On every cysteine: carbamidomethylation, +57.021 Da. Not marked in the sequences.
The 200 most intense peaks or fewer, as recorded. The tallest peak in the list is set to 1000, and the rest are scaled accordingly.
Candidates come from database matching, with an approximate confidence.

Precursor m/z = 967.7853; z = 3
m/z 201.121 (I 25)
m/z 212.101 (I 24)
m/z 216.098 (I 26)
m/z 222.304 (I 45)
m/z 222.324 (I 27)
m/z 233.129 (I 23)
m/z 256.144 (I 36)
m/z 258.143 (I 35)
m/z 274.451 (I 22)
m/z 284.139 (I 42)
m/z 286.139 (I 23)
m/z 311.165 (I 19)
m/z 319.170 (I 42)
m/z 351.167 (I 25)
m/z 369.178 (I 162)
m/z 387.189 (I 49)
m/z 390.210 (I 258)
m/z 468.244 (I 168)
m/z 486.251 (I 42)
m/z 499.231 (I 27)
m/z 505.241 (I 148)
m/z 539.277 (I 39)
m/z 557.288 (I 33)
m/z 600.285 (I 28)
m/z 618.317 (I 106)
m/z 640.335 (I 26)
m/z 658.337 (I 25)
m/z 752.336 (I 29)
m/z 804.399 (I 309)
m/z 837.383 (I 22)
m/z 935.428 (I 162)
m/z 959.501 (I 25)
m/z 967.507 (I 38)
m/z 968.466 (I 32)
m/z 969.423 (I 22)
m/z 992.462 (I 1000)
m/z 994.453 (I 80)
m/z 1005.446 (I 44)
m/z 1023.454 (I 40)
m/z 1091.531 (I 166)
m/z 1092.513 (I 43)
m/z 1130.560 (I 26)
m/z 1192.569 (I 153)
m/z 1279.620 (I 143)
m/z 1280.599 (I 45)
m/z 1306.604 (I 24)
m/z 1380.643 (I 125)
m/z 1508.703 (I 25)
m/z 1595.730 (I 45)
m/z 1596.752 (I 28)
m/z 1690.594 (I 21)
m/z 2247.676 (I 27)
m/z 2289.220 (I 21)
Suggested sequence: N(deam)GLTVATDYSPWSQTSTVGMWIDAGSR, 0.98
PTMs: deamidation on N1
Elemental formula: C126H189N33O44S
Monoisotopic mass: 2900.3287 Da
Mass error: +1.9 ppm
Bond coverage: 19 of 26
Source protein: mitochondrial processing peptidase (BJF96_g809, A0A2J8CFV5)
Species: Verticillium dahliae
Order taken from the database: N1-L3, D8-S10, P11-W12, G25-R27
Annotation: 992.462 = y9 | 804.399 = y7 | 390.210 = y4 | 468.244 = b5-H2O | 1091.531 = y10 | 369.178 = b4-H2O | 935.428 = y8 | 1192.569 = y11 | 505.241 = y5 | 1279.620 = y12 | 1380.643 = y13 | 618.317 = y6 | 387.189 = b4 | 1595.730 = y15 | 1005.446 = b10-H2O | 284.139 = PW internal | 486.251 = b5 | 319.170 = y3 | 1023.454 = b10 | 539.277 = b6-H2O | 256.144 = PW-CO internal | 258.143 = a3 | 557.288 = b6 | 640.335 = b7-H2O | 216.098 = SQ internal | 658.337 = b7 | 1508.703 = y14 | 201.121 = TV internal | 1306.604 = b12 | 286.139 = b3

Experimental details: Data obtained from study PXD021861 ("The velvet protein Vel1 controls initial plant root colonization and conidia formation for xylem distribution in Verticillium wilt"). Taxonomy: Verticillium dahliae JR2. Mycelium grown 72 h in potato dextrose medium; lysate GFP-Trap pull-down, glycine elution, chloroform-methanol precipitation, RapiGest, trypsin digestion, StageTip cleanup; nanoLC on PepMap C18 50 cm column, Q Exactive HF, HCD, label-free quantification. Recorded for this sample: strain: JR2; material: mycelium; medium: potato dextrose medium; time: 72 h growth; extract: GFP-Trap affinity pull-down. Proteins were cut into peptides with trypsin. The spectra were recorded on Q Exactive HF. The software merged each recognised isotope cluster into one peak at charge 1.